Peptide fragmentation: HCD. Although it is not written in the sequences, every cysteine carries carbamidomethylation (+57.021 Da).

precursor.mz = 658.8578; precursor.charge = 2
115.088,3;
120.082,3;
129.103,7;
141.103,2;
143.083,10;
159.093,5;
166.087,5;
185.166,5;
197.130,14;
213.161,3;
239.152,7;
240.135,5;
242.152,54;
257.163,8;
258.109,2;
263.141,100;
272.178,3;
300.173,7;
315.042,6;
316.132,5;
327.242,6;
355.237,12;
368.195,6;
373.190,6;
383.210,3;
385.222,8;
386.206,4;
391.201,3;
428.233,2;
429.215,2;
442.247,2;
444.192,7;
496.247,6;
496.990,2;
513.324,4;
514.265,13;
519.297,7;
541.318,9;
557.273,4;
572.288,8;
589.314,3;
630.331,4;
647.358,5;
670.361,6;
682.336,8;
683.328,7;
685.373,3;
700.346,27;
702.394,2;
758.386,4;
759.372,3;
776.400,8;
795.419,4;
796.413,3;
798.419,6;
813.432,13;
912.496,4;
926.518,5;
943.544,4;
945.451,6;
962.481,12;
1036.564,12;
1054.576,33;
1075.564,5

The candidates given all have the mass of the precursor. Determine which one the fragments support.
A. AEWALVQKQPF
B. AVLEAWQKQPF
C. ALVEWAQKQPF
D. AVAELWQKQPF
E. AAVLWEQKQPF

E; AAVLWEQKQPF.

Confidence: confident, 99%
Assigned peaks: a2 = 115.088, immonium F = 120.082, b2 = 143.083, immonium W = 159.093, y1 = 166.087, VL-CO internal = 185.166, VL internal = 213.161, b3 = 242.152, QK internal = 257.163, EQ internal = 258.109, y2 = 263.141, LW-CO internal = 272.178, LW internal = 300.173, WE internal = 316.132, a4 = 327.242, b4 = 355.237, EQK-H2O internal = 368.195, y3-H2O = 373.190, QKQ internal = 385.222, EQK internal = 386.206, y3 = 391.201, LWE internal = 429.215, WEQ internal = 444.192, a5 = 513.324, EQKQ internal = 514.265, y4 = 519.297, b5 = 541.318, LWEQ internal = 557.273, WEQK internal = 572.288, y5-NH3 = 630.331, y5 = 647.358, b6 = 670.361, y6-H2O = 758.386, y6-NH3 = 759.372, y6 = 776.400, b7 = 798.419, b8 = 926.518, y7-NH3 = 945.451, y7 = 962.481, b9-H2O = 1036.564, b9 = 1054.576, y8 = 1075.564